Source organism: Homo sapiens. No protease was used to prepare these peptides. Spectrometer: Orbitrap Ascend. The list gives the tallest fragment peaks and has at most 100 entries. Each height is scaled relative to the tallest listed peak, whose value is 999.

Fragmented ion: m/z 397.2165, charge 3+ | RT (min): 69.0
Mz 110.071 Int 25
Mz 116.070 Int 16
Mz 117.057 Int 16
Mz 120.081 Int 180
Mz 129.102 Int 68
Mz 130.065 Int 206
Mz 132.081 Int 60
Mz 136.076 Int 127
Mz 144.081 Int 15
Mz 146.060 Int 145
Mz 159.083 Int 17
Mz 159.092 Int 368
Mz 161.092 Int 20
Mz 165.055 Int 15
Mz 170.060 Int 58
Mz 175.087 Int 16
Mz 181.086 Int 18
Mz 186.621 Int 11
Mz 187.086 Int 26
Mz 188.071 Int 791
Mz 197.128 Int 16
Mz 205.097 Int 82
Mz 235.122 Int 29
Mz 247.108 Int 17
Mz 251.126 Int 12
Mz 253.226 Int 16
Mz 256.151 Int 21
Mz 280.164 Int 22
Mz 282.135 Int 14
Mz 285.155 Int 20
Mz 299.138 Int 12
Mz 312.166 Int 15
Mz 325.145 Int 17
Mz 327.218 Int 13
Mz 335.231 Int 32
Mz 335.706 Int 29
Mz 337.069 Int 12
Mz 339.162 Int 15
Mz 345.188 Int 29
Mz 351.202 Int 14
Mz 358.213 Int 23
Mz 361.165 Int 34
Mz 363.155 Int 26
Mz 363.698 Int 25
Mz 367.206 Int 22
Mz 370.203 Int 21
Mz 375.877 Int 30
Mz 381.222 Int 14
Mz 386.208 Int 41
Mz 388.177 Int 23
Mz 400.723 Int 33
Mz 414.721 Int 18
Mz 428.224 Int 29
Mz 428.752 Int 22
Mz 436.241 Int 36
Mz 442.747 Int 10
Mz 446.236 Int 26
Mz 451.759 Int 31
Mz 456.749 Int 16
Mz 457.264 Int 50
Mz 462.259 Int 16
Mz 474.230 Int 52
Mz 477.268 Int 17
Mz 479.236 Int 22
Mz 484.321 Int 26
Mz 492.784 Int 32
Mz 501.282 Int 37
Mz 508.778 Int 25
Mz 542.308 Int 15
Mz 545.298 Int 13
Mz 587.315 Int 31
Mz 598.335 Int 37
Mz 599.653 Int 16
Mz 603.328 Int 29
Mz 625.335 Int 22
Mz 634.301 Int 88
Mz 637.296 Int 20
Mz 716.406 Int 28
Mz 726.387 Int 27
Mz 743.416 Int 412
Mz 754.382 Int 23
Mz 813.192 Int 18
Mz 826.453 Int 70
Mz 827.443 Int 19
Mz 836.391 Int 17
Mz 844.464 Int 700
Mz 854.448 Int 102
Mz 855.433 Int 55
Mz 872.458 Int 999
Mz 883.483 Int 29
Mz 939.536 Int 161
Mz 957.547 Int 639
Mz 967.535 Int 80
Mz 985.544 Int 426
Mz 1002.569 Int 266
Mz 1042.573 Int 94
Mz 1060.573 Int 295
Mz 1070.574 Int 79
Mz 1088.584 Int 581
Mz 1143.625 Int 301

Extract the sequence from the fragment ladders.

Precursor m/z 397.2165 at 3+ works out to 1188.628 Da neutral mass.

y ions read from the C-terminal end; the starting point is water plus a proton (19.018):
y1 205.097: +186.079 = W
y? 603.328: +398.231 = residues left unassigned
y? 716.406: +113.078 = L/I
y? 1088.584: +372.178 = perhaps W + W
End of the y ladder to MH+: 101.05 = T

b series from the N-terminal end, starting value H+ (1.007):
b? 345.188: +344.181 = residues left unassigned
b? 474.230: +129.042 = E
b? 587.315: +113.085 = L/I
b? 743.416: +156.101 = R
b? 872.458: +129.042 = E
b? 985.544: +113.086 = L/I
MH+ - H2O - last b ion: 186.08 = W

From b 345.188, y 1088.584 and the neutral mass: 243.13 = a gap that may be D + K, or R + S (this step gives no order)

Sequence with mass gaps: T[243.13 Da]ELRELW. L = Leu or Ile.

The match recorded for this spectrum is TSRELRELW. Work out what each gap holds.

SR weighs 243.133, for the gap of 243.13.
Peptide mass: 1188.625 Da (calculated).

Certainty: 0.99
Annotated peaks: b7 = 872.458; a7 = 844.464; a8 = 957.547; y8 = 1088.584; b8 = 985.544; b6 = 743.416; Imm-W = 159.092; b7-H2O = 854.448; y1 = 205.097; b8-H2O = 967.535; y8-H2O = 1070.574; b7-NH3 = 855.433; b4 = 474.230; y7²⁺ = 501.282; b5 = 587.315; y4 = 603.328; b3 = 345.188; b7-NH3²⁺ = 428.224; y5 = 716.406; b6-NH3 = 726.387; a4 = 446.236; y1-H2O = 187.086; b6-NH3²⁺ = 363.698; b5-H2O²⁺ = 285.155; a2 = 161.092; y6-H2O = 827.443